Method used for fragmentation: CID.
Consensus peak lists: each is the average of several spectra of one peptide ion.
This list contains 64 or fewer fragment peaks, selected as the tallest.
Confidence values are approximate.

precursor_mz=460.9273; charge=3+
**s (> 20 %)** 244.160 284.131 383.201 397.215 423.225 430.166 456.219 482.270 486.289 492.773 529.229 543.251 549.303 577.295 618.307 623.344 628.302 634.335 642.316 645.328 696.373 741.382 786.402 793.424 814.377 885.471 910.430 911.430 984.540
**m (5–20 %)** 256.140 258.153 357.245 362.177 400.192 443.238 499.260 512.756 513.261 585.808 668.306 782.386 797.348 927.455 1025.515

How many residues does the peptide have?
Number of residues: 11.

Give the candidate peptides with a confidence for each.
LPWVVYHELPK
Estimated confidence: 0.99
Close rivals: none close

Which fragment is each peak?
y2 (244.160); y3 (357.245); y4 (486.289); y5 (623.344); y6 (786.402); y7 (885.471); y7^2 (443.238); y8 (984.540); y8^2 (492.773); y9^2 (585.808); y10^2 (634.335); y10^3 (423.225); b3 (397.215); b8^2 (512.756); y9-17^2 (577.295); int(PWV) (383.201); int(VYH) (400.192); int(YHE) (430.166); int(PWVV) (482.270); int(VVYH) (499.260); int(VYHE) (529.229); int(YHEL) (543.251); int(PWVVY) (645.328); int(PWVVYH) (782.386); b8^2 13C (513.261)